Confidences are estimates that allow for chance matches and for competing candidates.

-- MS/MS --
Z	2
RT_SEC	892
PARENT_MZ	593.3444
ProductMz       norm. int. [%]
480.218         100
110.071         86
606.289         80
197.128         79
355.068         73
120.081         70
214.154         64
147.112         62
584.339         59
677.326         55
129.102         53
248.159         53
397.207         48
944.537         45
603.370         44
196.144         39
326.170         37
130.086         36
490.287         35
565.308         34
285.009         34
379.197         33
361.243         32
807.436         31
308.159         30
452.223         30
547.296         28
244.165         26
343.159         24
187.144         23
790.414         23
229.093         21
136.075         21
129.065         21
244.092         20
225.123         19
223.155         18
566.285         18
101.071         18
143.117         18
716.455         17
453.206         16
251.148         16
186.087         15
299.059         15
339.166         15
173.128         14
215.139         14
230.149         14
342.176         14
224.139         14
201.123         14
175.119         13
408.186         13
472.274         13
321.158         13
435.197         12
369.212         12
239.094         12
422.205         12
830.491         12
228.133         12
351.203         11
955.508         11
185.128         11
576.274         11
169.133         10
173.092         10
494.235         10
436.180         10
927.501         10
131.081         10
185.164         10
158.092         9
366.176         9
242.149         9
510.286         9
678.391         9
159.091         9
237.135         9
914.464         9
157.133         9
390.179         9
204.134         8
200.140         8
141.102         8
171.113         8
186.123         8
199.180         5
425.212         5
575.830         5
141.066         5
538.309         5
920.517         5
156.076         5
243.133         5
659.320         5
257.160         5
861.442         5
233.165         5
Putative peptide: QINNLLELTK (confidence 99%)
Molecular formula: C52H92N14O17 | Precursor mass error: -1.9 ppm | Backbone bonds with an ion: 8 of 9 | Neutral mass: 1184.674 Da | Order taken from the database: Q1-I2
Peak labels:
y1 147.112
y2 248.159
y3 361.243
y4 490.287
y5 603.370
y6 716.455
y7 830.491
y8 944.537
b2 242.149
y1-H2O 129.102
y1-NH3 130.086
y2-H2O 230.149
y4-H2O 472.274
b2-H2O 224.139
b2-NH3 225.123
b3-NH3 339.166
b4-H2O 452.223
b4-NH3 453.206
b5-H2O 565.308
b5-NH3 566.285
b6-H2O 678.391
b7-H2O 807.436
b8-H2O 920.517
a1 101.071
a2 214.154
p-H2O²⁺ 584.339
int(INN) 342.176

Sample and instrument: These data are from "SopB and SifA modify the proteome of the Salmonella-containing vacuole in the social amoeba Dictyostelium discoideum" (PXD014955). Organisms in this study: Dictyostelium discoideum and Salmonella enterica subsp. enterica serovar Typhimurium str. 14028S. Sample conditions: fraction: gel slice 7. Digest: trypsin. Spectra from Q Exactive, fragmentation method HCD.